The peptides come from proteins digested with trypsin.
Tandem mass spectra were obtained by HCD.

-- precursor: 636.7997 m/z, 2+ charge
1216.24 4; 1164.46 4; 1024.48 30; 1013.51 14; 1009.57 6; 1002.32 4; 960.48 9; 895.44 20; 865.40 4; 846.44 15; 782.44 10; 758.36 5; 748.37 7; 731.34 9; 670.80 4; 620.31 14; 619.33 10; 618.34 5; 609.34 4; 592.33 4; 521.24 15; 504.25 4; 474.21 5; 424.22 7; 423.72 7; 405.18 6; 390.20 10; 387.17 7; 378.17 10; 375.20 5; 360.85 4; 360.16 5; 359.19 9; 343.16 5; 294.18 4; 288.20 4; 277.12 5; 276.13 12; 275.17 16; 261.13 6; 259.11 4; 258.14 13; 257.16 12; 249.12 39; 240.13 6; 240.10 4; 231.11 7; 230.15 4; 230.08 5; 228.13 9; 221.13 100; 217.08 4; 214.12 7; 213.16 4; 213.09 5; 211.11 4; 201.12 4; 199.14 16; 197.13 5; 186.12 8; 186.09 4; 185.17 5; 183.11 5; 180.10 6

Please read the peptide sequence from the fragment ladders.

The precursor has m/z 636.7997 and charge 2+, which gives a neutral mass of 1271.585 Da.

y ions: C-terminus first, starting mass water plus a proton (19.018):
y2 275.17: +256.15 = maybe K + Q; order not shown
y3 390.20: +115.03 = D
y4 521.24: +131.04 = M
y5 620.31: +99.07 = V
y6 748.37: +128.06 = Q
y7 895.44: +147.07 = F
y8 1024.48: +129.04 = E
Delta mass, final y ion to intact peptide (MH+): 248.11 = maybe F + T; order not shown

b ions in order from the N-terminus, measured from a proton (1.007):
b2 249.12: +248.11 = maybe F + T; order not shown
b3 378.17: +129.05 = E

So far the sequence reads <gap 248.11>EFQVMD<gap 256.15>, with masses in place of the unread parts.

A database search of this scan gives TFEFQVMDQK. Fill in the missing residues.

TF accounts for the 248.11 gap (calc. 248.116).
QK accounts for the 256.15 gap (calc. 256.154).
Calculated mass 1271.586 Da; observed 1271.585 Da.

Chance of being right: 99%
Ion assignments: [(221.13, "a2"), (249.12, "b2"), (1024.48, "y8"), (895.44, "y7"), (275.17, "y2"), (521.24, "y4"), (620.31, "y5"), (258.14, "y2-NH3"), (257.16, "y2-H2O"), (276.13, "int. FQ"), (390.20, "y3"), (378.17, "b3"), (228.13, "int. QV"), (731.34, "y6-NH3"), (387.17, "int. EFQ-H2O"), (748.37, "y6"), (231.11, "b2-H2O"), (405.18, "int. EFQ"), (277.12, "int. FE"), (474.21, "int. QVMD"), (360.16, "b3-H2O"), (375.20, "int. FQV"), (504.25, "int. EFQV"), (865.40, "b7-H2O"), (259.11, "int. FE-H2O")]